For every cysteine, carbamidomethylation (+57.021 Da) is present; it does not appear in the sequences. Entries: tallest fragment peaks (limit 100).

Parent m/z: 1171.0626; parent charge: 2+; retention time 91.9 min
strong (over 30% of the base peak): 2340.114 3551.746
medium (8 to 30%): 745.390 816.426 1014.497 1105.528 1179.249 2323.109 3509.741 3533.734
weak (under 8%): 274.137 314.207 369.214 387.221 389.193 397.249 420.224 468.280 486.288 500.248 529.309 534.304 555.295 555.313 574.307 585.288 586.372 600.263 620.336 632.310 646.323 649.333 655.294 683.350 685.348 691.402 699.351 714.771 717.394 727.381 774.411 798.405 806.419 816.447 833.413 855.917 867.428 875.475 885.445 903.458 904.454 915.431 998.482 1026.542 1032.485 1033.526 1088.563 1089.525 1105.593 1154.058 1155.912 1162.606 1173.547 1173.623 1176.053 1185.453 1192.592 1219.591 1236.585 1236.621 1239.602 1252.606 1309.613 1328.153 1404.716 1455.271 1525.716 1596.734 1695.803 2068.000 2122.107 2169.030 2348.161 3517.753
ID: TATLVCVASEGFPSDWSLSWK
Est. probability: 99%
Chemical formula: C106H157N25O33S
Bonds covered: 14 of 20
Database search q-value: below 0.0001
What each peak is:
m/z 274.14: b3
m/z 314.21: int. TLV
m/z 369.21: b4-H2O
m/z 387.22: b4
m/z 420.22: y3
m/z 468.28: b5-H2O
m/z 486.29: b5
m/z 620.34: y5
m/z 646.32: b6
m/z 717.39: a7
m/z 727.38: b7-H2O
m/z 745.39: b7
m/z 798.41: b8-H2O
m/z 806.42: y6
m/z 816.43: b8
m/z 885.45: b9-H2O
m/z 903.46: b9
m/z 1014.50: b10-H2O
m/z 1032.49: b10
m/z 1089.53: b11
m/z 1105.53: y9
m/z 1236.59: b12
m/z 1252.61: y10
m/z 1309.61: y11
m/z 1525.72: y13
m/z 1596.73: y14
m/z 1695.80: y15
m/z 2068.00: y18
m/z 2169.03: y19

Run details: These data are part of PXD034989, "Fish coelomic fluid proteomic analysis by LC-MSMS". Proteolysis: trypsin. The instrument used was timsTOF Pro.